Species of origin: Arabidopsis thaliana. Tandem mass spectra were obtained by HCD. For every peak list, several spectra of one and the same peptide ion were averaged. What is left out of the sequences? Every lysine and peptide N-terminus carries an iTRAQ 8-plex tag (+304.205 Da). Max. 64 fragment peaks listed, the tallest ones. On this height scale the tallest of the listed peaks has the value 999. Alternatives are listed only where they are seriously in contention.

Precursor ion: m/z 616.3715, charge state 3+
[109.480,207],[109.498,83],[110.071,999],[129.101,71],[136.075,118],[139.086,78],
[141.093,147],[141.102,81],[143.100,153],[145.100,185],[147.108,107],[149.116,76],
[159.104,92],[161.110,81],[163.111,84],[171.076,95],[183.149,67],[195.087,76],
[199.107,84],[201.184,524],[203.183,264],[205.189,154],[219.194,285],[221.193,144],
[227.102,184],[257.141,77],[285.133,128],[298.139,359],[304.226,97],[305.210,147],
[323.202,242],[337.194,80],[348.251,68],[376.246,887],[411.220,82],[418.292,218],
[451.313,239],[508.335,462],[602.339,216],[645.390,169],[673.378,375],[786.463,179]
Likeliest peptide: APEALVGLFHGK - almost certain, 99%
Molecular formula: C72[13C]14H139N21[15N]2O21 | Matched intensity: 59%
Fragment ions: 110.07 is imm H; 195.09 is int. HG; 199.11 is int. PE-28; 227.10 is int. PE; 257.14 is int. FH-28; 285.13 is int. FH; 298.14 is int. PEA; 305.21 is tag ion; 323.20 is y3^2+; 348.25 is a1; 376.25 is b1; 411.22 is int. PEAL; 451.31 is y1; 508.34 is y2; 602.34 is b3; 645.39 is y3; 673.38 is b4; 786.46 is b5